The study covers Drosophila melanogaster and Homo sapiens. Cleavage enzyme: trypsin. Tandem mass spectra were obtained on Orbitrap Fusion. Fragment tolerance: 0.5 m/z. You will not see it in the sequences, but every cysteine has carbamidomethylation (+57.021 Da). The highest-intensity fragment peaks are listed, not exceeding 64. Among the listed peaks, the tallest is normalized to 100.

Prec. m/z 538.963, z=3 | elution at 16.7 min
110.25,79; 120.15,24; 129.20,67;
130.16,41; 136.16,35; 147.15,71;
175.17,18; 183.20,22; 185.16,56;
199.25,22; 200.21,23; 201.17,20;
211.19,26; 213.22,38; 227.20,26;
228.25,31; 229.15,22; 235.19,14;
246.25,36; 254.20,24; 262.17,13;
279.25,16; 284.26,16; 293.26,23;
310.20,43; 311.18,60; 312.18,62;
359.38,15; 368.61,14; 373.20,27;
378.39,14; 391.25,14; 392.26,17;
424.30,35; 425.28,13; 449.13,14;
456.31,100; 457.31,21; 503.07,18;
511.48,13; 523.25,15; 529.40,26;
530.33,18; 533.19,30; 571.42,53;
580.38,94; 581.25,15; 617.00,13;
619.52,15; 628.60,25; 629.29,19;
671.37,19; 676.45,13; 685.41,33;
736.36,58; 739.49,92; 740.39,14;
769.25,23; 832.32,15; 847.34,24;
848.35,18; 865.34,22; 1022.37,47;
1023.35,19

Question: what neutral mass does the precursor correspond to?
1613.867 Da, found by subtracting 1.00728 from the m/z and multiplying the difference by 3.

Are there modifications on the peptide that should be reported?
No modification to report.

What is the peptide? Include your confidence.
HPRPPPTNFDPLVK
Est. probability: 99%

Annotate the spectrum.
110.25 [Imm-H]; 120.15 [Imm-F]; 129.20 [y1-H2O]; 147.15 [y1]; 228.25 [y2-H2O]; 235.19 [b2]; 246.25 [y2]; 262.17 [b7+++]; 293.26 [b5++]; 359.38 [y3]; 373.20 [b3-H2O]; 391.25 [b3]; 392.26 [b7++]; 449.13 [b8++]; 456.31 [y4]; 457.31 [y4 M+1]; 523.25 [b9++]; 533.19 [precursor-H2O+++]; 571.42 [y5]; 580.38 [b10++]; 629.29 [b11++]; 676.45 [b12-H2O++]; 685.41 [b12++]; 739.49 [y13++]; 832.32 [y7]